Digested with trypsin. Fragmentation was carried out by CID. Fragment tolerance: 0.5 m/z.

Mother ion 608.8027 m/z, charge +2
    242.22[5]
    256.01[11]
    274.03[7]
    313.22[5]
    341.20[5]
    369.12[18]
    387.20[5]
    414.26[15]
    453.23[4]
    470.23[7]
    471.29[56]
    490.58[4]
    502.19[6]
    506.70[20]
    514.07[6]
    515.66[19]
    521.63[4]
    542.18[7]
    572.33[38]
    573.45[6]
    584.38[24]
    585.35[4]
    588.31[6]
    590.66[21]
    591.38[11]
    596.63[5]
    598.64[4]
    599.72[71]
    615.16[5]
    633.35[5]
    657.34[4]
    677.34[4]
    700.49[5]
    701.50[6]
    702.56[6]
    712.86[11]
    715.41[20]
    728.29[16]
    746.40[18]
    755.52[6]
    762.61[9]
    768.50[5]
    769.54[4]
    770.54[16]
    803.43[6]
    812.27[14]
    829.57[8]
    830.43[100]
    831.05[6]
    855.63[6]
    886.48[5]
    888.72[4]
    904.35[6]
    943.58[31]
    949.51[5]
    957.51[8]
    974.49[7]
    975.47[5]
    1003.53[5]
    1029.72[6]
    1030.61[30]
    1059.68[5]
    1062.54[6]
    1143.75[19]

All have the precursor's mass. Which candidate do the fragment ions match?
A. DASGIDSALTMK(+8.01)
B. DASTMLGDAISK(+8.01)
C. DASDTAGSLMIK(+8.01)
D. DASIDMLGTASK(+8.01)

D
In terms of matched b and y ions, the counts are 8 for A, 8 for B, 9 for C and 19 for D.

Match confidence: almost certain
Ion assignments: 242.22 y2, 256.01 b3-H2O, 274.03 b3, 313.22 y3, 369.12 b4-H2O, 387.20 b4, 414.26 y4, 453.23 y5-H2O, 471.29 y5, 502.19 b5, 515.66 y10^2, 584.38 y6, 585.35 y6 M+1, 599.72 prec-H2O^2, 633.35 b6, 715.41 y7, 728.29 b7-H2O, 746.40 b7, 803.43 b8, 830.43 y8, 886.48 b9-H2O, 904.35 b9, 943.58 y9, 957.51 b10-H2O, 975.47 b10, 1030.61 y10, 1062.54 b11